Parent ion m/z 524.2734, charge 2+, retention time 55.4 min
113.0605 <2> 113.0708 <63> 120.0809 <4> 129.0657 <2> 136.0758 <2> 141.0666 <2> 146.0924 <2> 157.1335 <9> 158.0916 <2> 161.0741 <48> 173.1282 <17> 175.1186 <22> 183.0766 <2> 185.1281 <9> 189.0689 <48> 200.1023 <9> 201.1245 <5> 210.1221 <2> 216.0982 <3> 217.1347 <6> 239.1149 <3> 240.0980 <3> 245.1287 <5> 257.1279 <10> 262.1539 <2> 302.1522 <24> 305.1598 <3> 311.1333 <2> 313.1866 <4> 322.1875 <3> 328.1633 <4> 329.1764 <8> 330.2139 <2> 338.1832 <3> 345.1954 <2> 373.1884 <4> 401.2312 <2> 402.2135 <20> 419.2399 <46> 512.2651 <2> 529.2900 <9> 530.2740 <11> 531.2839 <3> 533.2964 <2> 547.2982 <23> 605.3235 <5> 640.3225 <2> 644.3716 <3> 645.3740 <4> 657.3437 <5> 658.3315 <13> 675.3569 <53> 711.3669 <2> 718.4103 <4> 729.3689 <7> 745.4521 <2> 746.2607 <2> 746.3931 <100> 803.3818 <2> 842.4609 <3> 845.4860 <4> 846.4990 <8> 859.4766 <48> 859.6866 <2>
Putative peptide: GMLAQQPFR
Probability correct: 99%
Modifications: none
Elemental formula: C46H74N14O12S
Error: -0.8 ppm
Protein: Carboxypeptidase G2 (CPDG2) (Rmet_0024, Q1LSG6)
Position in protein: 138-146
Annotation:
* 746.39 = y6
* 675.36 = y5
* 859.48 = y7
* 161.07 = a2
* 189.07 = b2
* 419.24 = y3
* 302.15 = b3
* 547.30 = y4
* 175.12 = y1
* 402.21 = y3-NH3
* 658.33 = y5-NH3
* 530.27 = y4-NH3
* 529.29 = y4-H2O
* 157.13 = int(LA-CO)
* 200.10 = int(AQ)
* 185.13 = int(LA)
* 729.37 = y6-NH3
* 217.13 = int(PF-CO)
* 245.13 = int(PF)
* 373.19 = b4
* 313.19 = int(LAQ)
* 328.16 = int(AQQ)
* 120.08 = F immonium
* 322.19 = y2
* 305.16 = y2-NH3
* 338.18 = y5^2+
* 158.09 = y1-NH3
* 345.20 = a4
* 401.23 = y3-H2O

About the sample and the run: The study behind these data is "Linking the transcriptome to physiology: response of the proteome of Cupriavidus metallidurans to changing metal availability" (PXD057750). Sample from Cupriavidus metallidurans CH34. Experimental condition: medium: Tris-buffered mineral salt medium with sodium gluconate. Enzymatic digestion was performed using trypsin. Peptides were fragmented with HCD and the spectra were recorded on Orbitrap Exploris 480.